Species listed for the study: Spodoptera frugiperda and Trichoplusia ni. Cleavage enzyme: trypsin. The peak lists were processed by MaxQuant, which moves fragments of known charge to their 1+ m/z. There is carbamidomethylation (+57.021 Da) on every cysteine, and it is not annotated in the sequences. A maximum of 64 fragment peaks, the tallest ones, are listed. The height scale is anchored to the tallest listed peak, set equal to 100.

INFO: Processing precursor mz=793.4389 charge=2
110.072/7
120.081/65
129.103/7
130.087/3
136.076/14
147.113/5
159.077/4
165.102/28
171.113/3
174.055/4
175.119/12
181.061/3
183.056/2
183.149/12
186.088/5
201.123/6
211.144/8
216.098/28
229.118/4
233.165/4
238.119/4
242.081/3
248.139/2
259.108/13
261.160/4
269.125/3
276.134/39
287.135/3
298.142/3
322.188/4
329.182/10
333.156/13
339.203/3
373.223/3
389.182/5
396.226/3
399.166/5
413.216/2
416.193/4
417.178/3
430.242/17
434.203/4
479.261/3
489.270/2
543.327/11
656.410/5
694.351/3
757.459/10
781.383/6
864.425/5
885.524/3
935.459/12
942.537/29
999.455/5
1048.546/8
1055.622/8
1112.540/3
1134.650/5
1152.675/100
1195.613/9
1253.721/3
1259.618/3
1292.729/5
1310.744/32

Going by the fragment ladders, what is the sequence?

Charge 2+ and m/z 793.4389 put the neutral mass of the precursor at 1584.863 Da.

We read the y series from the C-terminus, starting from water plus a proton (19.018):
y1 175.119: +156.101 = R
y3 373.223: +198.104 = perhaps P + T (order unknown)
y4 430.242: +57.019 = G
y5 543.327: +113.085 = L/I
y6 656.410: +113.083 = L/I
y7 757.459: +101.049 = T
y8 885.524: +128.065 = Q
y9 942.537: +57.013 = G
y10 1055.622: +113.085 = L/I
y11 1152.675: +97.053 = P
y12 1253.721: +101.046 = T
y13 1310.744: +57.023 = G
From the final y ion to the full peptide (MH+): 275.13 = perhaps F + Q, or K + M(+15.99) (order unknown)

Starting from a proton (1.007), the b series reads from the N-terminus:
b2 276.134: +275.127 = perhaps F + Q, or K + M(+15.99) (order unknown)
b3 333.156: +57.022 = G
b4 434.203: +101.047 = T

Together the steps give [gap 275.127]GTPLGQTLLG[gap 198.104]R, with each open stretch written as its mass. Any L could be I.

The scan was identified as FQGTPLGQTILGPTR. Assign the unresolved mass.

- FQ: calculated 275.127, observed 275.127
- PT: calculated 198.100, observed 198.104
Peptide mass: 1584.862 Da (calculated).

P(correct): 0.99
Explained peaks:
- y1, 175.119
- y3, 373.223
- y4, 430.242
- y5, 543.327
- y6, 656.410
- y7, 757.459
- y8, 885.524
- y9, 942.537
- y10, 1055.622
- y11, 1152.675
- y12, 1253.721
- y13, 1310.744
- b2, 276.134
- b3, 333.156
- b4, 434.203
- y4-NH3, 413.216
- y13-H2O, 1292.729
- b2-NH3, 259.108
- b4-H2O, 416.193
- b4-NH3, 417.178
- a2, 248.139
- internal GT, 159.077
- internal LG, 171.113
- internal PL-CO, 183.149
- internal QG, 186.088
- internal PL, 211.144
- internal QGT-H2O, 269.125
- internal QGT, 287.135
- internal PLGQ, 396.226
- imm(F), 120.081